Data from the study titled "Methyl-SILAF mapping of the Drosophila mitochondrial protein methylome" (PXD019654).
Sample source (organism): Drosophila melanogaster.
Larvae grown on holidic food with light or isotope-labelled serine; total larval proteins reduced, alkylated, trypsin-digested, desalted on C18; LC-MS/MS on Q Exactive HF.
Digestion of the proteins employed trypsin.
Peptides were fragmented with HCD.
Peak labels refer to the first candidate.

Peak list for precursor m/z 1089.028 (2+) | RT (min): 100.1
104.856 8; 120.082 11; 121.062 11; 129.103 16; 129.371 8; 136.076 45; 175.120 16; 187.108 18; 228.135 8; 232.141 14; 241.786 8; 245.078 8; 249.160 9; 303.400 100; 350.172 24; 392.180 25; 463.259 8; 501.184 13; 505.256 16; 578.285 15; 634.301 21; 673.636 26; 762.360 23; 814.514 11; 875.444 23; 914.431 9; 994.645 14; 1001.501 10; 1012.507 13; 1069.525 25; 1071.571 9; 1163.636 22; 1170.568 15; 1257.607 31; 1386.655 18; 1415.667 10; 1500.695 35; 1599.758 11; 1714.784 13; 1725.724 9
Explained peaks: {"175.12": "y1", "232.14": "y2", "505.26": "y4", "634.30": "y5", "762.36": "y6", "875.44": "y7", "1012.51": "y8", "1069.53": "y9", "1170.57": "y10", "1257.61": "y11", "1386.66": "y12", "1500.70": "y13", "1599.76": "y14", "1714.78": "y15", "914.43": "y16^2", "187.11": "b2", "350.17": "b3", "463.26": "b4", "578.29": "b5", "136.08": "Y immonium"}
Proposed sequence: SVYLDVNESTGHLQELC[Carbamidomethyl]GR [0.99]
PTMs: carbamidomethylation on C17 | Chemical formula: C91H145N27O33S | Cleavages seen: 16 of 18 | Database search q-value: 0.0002 | Observed mass: 2176.041 Da | Specificity: one end was not made by the enzyme